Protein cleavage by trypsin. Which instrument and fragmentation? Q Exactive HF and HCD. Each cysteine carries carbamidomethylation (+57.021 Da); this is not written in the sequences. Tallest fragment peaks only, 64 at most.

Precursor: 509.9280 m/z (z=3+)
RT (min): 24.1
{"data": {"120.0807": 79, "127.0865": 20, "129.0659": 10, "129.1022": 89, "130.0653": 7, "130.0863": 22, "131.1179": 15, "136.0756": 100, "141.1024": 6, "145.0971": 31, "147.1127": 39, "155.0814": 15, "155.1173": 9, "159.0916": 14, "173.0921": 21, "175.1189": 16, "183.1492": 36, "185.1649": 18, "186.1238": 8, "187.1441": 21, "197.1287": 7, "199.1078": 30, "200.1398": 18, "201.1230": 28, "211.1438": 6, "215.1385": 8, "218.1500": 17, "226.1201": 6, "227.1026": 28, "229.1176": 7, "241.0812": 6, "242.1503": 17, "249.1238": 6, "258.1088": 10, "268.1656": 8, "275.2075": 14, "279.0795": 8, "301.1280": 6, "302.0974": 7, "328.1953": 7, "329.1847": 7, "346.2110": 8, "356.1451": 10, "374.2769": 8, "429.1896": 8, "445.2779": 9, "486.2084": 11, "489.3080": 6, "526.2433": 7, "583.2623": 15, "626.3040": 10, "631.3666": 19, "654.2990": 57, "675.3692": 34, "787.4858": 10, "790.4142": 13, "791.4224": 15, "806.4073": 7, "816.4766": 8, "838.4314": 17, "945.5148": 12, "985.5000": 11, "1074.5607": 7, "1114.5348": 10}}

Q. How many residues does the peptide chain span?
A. Residue count: 13.

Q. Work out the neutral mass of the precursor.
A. 1526.762 Da, from (m/z − 1.00728) × 3.

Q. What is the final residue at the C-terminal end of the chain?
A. It is lysine (K).

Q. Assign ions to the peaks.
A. 120.0807 (imm F); 129.1022 (y1-H2O); 130.0863 (y1-NH3); 136.0756 (imm Y); 145.0971 (a2); 147.1127 (y1); 155.0814 (b2-H2O); 173.0921 (b2); 268.1656 (b3-H2O); 275.2075 (y2); 302.0974 (internal-GED); 329.1847 (y6-H2O(2+)); 374.2769 (y3); 489.3080 (y4); 675.3692 (y6); 838.4314 (y7); 985.5000 (y8); 1114.5348 (y9)

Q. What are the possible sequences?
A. ATLQEFYGEDVKK
P(correct): 0.99

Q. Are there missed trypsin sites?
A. Missed cleavages: 1; C-terminal to K12.